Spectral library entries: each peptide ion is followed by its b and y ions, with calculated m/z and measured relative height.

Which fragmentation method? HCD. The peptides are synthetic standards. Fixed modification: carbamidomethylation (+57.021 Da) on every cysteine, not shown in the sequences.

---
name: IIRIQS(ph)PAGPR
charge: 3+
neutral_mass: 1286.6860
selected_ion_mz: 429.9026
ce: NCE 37
Mz: [175.119,400.230,329.193,497.283,383.277,272.172,624.419]
rel_int: [100,84,61,42,31,25,9]
annotation: ["y1","y4","y3","y5","b3","y2","b5"]

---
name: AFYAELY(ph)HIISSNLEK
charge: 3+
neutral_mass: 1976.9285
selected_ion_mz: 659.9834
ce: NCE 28
Mz: [880.419,798.887,219.113,763.369,677.346,698.847,790.430,642.305,382.176,1040.573,147.113,903.515,276.155,590.314,389.239,1283.603,453.213,503.282,520.790,953.953]
rel_int: [100,98,41,38,34,29,26,24,19,14,10,10,7,6,5,5,2,2,2,2]
annotation: ["y14²⁺","y13²⁺","b2","y12²⁺","y6","y11²⁺","y7","y10²⁺","b3","y9","y1","y8","y2","y5","y3","y10","b4","y4","y9²⁺","y15²⁺"]

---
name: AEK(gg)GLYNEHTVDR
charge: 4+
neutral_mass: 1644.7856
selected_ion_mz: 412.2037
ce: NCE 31
Mz: [517.239,490.262,435.707,602.291,627.321,201.087,175.119,314.164,389.214,756.363,870.406,573.781,290.146,378.685,482.576,500.246,222.116,1033.470,443.225,613.330,345.161]
rel_int: [100,66,55,53,43,36,33,29,19,19,16,15,10,10,9,9,7,7,6,5,2]
annotation: ["y8²⁺","y4","y7²⁺","y10²⁺","y5","b2","y1","y5²⁺","y3","y6","y7","y9²⁺","y2","y6²⁺","y11³⁺","b4","b3²⁺","y8","b3","b5","y8³⁺"]

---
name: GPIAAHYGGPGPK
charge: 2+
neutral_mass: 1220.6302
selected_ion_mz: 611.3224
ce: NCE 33
Mz: [812.405,954.479,883.442,675.346,155.081,512.283,268.166,477.743,406.706,1067.563,339.203,398.240,455.261,244.166,978.479,442.225,547.299,582.812,410.240,824.405,710.362,301.187,921.458,147.113,534.285,767.383]
rel_int: [100,95,85,84,82,58,39,39,35,29,27,27,19,18,18,17,17,13,11,10,9,7,7,6,5,4]
annotation: ["y8","y10","y9","y7","b2","y6","b3","y10²⁺","y8²⁺","y11","b4","y4","y5","y2","b11","y9²⁺","b6","y12²⁺","b5","b9","b7","y3","b10","y1","y11²⁺","b8"]

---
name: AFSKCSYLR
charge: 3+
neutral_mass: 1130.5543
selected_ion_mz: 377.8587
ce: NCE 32
Mz: [698.329,538.298,175.119,288.203,457.232,413.716,451.266,681.302,826.424,219.113,913.456,434.240,530.766,349.668]
rel_int: [100,40,25,15,15,14,12,7,7,5,5,3,3,2]
annotation: ["y5","y4","y1","y2","y7²⁺","y6²⁺","y3","b6","y6","b2","y7","b4","y8²⁺","y5²⁺"]

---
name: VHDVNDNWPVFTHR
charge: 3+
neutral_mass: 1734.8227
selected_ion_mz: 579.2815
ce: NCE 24
Mz: [756.415,378.711,794.343,560.294,980.422,659.362,237.135,750.355,490.715,413.226,471.751,175.119,352.162,565.273,397.675,451.230,539.241,680.300,280.651,312.178,528.772,692.841,942.494,643.307]
rel_int: [100,65,55,28,22,18,15,14,9,7,7,4,4,4,3,3,3,3,2,2,2,2,2,1]
annotation: ["y6","y6²⁺","b7","y4","b8","y5","b2","y12²⁺","b8²⁺","y3","y7²⁺","y1","b3","b5","b7²⁺","b4","b9²⁺","b6","y4²⁺","y2","y8²⁺","y11²⁺","y7","y10²⁺"]